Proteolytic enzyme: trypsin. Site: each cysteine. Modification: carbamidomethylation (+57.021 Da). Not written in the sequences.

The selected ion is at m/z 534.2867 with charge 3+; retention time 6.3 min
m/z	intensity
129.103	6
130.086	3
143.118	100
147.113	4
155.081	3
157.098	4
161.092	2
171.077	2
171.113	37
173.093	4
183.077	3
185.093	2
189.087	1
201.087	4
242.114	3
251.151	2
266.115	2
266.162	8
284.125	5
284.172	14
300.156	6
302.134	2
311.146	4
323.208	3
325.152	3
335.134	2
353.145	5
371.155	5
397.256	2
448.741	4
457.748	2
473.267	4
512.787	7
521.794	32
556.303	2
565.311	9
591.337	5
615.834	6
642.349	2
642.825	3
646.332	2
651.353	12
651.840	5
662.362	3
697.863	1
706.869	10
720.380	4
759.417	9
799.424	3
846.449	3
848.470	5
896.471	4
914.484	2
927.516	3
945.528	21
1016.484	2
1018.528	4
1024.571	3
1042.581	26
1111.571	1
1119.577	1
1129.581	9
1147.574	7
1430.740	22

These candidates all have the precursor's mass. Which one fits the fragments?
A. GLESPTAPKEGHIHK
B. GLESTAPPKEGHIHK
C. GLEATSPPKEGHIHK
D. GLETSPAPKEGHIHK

C, namely GLEATSPPKEGHIHK. b and y ions matched to peaks: 12 for A, 14 for B, 16 for C and 12 for D.

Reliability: 99%
Assignments:
129.103: y1-H2O+
130.086: y1-NH3+
143.118: a2+
147.113: y1+
155.081: internal-AT-H2O
157.098: internal-SP-CO
161.092: internal-TS-CO
171.077: internal-TS-H2O
171.113: b2+
173.093: internal-AT
183.077: internal-EA-H2O
185.093: internal-SP
189.087: internal-TS
201.087: internal-EA
251.151: internal-HI
266.162: y2-H2O+
284.125: internal-EAT-H2O
284.172: y2+
300.156: b3+
302.134: internal-EAT
323.208: internal-PPK
397.256: y3+
473.267: y8++
512.787: y9-H2O++
521.794: y9++
556.303: y10-H2O++
565.311: y10++
591.337: y5+
615.834: y11++
642.349: y12-H2O++
646.332: internal-PPKEGH
651.353: y12++
662.362: internal-PKEGHI
706.869: y13-H2O++
720.380: y6+
848.470: y7+
927.516: y8-H2O+
945.528: y8+
1024.571: y9-H2O+
1042.581: y9+
1430.740: y13+